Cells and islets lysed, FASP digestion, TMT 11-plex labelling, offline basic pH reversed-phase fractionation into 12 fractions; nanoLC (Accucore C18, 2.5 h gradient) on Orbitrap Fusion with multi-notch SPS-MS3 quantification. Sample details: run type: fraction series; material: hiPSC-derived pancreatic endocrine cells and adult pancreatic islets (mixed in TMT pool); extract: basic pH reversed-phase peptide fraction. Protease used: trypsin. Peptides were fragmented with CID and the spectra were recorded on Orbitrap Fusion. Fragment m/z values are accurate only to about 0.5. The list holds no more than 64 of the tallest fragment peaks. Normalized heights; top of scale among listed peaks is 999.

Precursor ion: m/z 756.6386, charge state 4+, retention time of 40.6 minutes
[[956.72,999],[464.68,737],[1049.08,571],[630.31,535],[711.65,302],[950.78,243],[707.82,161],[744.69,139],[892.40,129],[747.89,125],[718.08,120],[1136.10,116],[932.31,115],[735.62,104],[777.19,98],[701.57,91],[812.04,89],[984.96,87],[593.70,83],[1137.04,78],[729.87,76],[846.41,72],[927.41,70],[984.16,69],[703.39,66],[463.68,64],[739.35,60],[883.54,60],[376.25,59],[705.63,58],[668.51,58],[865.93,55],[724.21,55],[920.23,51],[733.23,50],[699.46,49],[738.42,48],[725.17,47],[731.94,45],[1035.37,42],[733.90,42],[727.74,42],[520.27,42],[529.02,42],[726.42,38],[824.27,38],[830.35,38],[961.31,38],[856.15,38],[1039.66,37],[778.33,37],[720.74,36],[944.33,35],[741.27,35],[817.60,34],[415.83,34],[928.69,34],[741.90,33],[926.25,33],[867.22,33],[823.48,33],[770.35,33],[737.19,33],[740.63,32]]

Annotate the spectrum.
376.25: y1 +K[+229.1629]
830.35: y3 +PK[+229.1629]
927.41: y4 +P
464.68: y4++
593.70: y6++ +EE
701.57: y8++ +SE
630.31: y10+++ +K[+229.1629]E
711.65: y12+++ +ED
777.19: b5
892.40: b6 +D
1136.10: b8 +ED
812.04: b10++ +K[+229.1629]E
1049.08: b14++
778.33: b5 M+1
1137.04: b8 M+1

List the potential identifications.
[+229.1629]-EESSDDEDK[+229.1629]ESEEEPPK[+229.1629]K[+229.1629]
How sure: 99%

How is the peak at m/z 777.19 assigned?
m/z 777.19 corresponds to b5, i.e. the first 5 residues (EESSD), charge 1+.

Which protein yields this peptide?
Protein DEK (DEK, P35659), residues 241 to 258.